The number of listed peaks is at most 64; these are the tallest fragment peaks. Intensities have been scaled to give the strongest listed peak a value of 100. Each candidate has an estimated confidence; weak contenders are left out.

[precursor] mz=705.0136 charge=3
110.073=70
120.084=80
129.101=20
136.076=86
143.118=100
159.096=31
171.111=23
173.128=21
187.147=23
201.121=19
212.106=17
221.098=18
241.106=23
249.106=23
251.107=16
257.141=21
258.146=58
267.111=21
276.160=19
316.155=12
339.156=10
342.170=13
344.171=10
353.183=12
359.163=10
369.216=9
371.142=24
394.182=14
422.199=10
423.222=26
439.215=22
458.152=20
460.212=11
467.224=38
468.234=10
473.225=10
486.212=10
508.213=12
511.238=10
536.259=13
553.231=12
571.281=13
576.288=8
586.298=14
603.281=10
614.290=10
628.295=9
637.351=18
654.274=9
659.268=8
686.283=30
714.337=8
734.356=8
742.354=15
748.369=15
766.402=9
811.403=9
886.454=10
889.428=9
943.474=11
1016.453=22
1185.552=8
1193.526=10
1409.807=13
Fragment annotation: y(2) = 276.160, y(3) = 423.222, y(5) = 637.351, b(2) = 171.111, b(3) = 258.146, b(12) = 1185.552, y(1)-H2O = 129.101, y(11)-NH3^2 = 628.295, b(7)-H2O = 766.402, a(2) = 143.118, int SLEH = 467.224, imm H = 110.073, imm Y = 136.076
Proposed sequence: AVSLEHFGASADYQTLFEK - strong, 90%
Mods: none
Molecular formula: C96H141N23O31
Calculated mass: 2112.0164 Da
Share of listed intensity explained: 38%
Bonds covered: 6 of 18
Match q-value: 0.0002
From protein: Transketolase (Cgl1574, Q8NQ65)
Protein positions: 640-658
Protein's organism: Corynebacterium glutamicum
Measured neutral mass: 2112.019 Da
Order taken from the database: A1-V2, L4-D12, Y13-Q14, T15-L16, E18-K19

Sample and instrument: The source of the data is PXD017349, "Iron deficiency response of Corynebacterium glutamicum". The sample derives from Corynebacterium glutamicum ATCC 13032. Sample details: strain: ATCC 13032; genotype: wild type; material: cells; medium: glucose minimal medium; time: late exponential phase; treatment: regular iron; dose: 36 µM iron. The protease here was trypsin. Acquired on TripleTOF 6600.